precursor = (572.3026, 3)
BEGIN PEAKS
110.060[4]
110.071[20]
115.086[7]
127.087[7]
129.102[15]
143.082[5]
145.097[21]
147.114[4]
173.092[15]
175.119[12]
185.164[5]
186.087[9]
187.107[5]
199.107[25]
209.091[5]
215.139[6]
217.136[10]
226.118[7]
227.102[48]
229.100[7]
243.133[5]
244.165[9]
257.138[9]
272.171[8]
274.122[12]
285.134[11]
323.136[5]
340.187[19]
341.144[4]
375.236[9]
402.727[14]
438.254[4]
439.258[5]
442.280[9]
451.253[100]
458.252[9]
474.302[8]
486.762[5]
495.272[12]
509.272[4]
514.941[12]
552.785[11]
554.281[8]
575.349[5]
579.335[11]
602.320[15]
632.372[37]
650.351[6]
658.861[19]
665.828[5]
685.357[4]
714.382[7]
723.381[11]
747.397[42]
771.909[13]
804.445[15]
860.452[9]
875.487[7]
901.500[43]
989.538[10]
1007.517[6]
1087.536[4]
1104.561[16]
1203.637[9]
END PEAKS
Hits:
- ATPEIVDNKDGTVTVR | high
Modifications: none
Molecular formula: C72H123N21O27
Mass error: -2.2 ppm
Bond coverage: 13 of 15
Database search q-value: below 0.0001
Observed mass: 1713.886 Da
Stretches of unproven order: A1-T2, T14-V15
Interpreted peaks:
175.119	y1
375.236	y3
474.302	y4
575.349	y5
632.372	y6
747.397	y7
875.487	y8
438.254	y8++
989.538	y9
495.272	y9++
1104.561	y10
552.785	y10++
1203.637	y11
602.320	y11++
658.861	y12++
723.381	y13++
771.909	y14++
514.941	y14+++
173.092	b2
486.762	y9-NH3++
1087.536	y10-NH3
650.351	y12-NH3++
714.382	y13-H2O++
145.097	a2
340.187	int PEI
439.258	int PEIV
554.281	int PEIVD
Probable co-eluting peptide: AAMLGQEDPPQHGLPR, charge 3, m/z 572.96; its peaks: b2 143.082, y2 272.171, b3 274.122, y4 442.280, y5 579.335, y7 804.445, y8 901.500

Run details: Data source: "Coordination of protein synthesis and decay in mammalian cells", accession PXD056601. Species of origin: Mus musculus. Proteins were proteolysed with trypsin. Acquisition details: instrument Orbitrap Exploris 480, fragmentation HCD.